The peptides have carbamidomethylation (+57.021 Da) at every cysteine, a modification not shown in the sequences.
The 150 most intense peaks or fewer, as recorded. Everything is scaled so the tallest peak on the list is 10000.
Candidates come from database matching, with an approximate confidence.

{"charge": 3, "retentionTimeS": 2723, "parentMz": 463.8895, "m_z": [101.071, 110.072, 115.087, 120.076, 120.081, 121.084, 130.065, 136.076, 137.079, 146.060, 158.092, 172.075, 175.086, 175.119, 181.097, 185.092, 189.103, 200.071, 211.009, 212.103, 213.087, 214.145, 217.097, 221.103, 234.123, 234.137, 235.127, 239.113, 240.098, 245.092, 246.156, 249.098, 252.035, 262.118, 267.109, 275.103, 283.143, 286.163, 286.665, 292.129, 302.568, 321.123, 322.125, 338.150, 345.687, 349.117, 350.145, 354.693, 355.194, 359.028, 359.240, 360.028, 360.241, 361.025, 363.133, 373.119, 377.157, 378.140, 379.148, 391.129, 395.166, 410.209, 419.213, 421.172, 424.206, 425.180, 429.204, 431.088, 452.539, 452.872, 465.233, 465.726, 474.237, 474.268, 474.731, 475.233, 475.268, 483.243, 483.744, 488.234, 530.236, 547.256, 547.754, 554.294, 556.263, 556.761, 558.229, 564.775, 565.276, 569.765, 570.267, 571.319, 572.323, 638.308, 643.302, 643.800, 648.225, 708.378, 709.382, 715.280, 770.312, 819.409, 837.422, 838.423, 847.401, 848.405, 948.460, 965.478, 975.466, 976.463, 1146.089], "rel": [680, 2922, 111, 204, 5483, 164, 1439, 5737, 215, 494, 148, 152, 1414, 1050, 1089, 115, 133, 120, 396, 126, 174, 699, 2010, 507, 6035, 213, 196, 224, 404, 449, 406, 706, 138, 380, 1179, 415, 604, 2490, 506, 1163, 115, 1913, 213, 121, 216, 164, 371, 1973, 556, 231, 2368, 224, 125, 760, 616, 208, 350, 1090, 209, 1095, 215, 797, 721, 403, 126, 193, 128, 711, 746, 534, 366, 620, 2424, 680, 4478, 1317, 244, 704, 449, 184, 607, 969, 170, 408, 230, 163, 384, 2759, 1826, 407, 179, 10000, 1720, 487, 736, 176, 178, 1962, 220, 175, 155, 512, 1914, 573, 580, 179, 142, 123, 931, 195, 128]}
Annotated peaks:
m/z 175.119: y1
m/z 246.156: y2
m/z 359.240: y3
m/z 474.268: y4
m/z 571.319: y5
m/z 286.163: y5^2
m/z 708.378: y6
m/z 354.693: y6^2
m/z 837.422: y7
m/z 419.213: y7^2
m/z 965.478: y8
m/z 483.243: y8^2
m/z 564.775: y9^2
m/z 638.308: y10^2
m/z 262.118: b2
m/z 425.180: b3
m/z 158.092: y1-NH3
m/z 554.294: y5-NH3
m/z 345.687: y6-H2O^2
m/z 819.409: y7-H2O
m/z 410.209: y7-H2O^2
m/z 948.460: y8-NH3
m/z 474.237: y8-H2O^2
m/z 474.731: y8-NH3^2
m/z 556.263: y9-NH3^2
m/z 245.092: b2-NH3
m/z 234.123: a2
m/z 185.092: internal PD-CO
m/z 213.087: internal PD
m/z 239.113: internal EH-CO
m/z 249.098: internal EH-H2O
m/z 267.109: internal EH
m/z 292.129: internal YQ
m/z 350.145: internal HPD
m/z 377.157: internal QEH-H2O
m/z 395.166: internal QEH
m/z 421.172: internal YQE
m/z 558.229: internal YQEH
m/z 101.071: imm(Q)
m/z 110.072: imm(H)
m/z 120.081: imm(F)
m/z 136.076: imm(Y)
m/z 121.084: imm(F) 13C
m/z 137.079: imm(Y) 13C
m/z 235.127: a2 13C
m/z 286.665: y5^2 13C
m/z 355.194: y6^2 13C
m/z 360.241: y3 13C
m/z 475.233: y8-NH3^2 13C
m/z 475.268: y4 13C
m/z 483.744: y8^2 13C
m/z 556.761: y9-NH3^2 13C
m/z 565.276: y9^2 13C
m/z 572.323: y5 13C
m/z 709.382: y6 13C
m/z 838.423: y7 13C
Best match: NFYQEHPDLAR - 99%
Monoisotopic mass: 1388.6473 Da | Precursor mass error: -0.5 ppm | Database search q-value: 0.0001 | Neutral mass: 1388.647 Da

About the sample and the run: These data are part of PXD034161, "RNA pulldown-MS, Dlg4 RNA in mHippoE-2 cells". Species sampled: Mus musculus. Recorded for this sample: strain: mHippoE-2; material: hippocampal cell line lysate; extract: RNA pulldown, streptavidin-agarose, biotin elution. Protease used: trypsin. Tandem mass spectra were obtained on Q Exactive HF.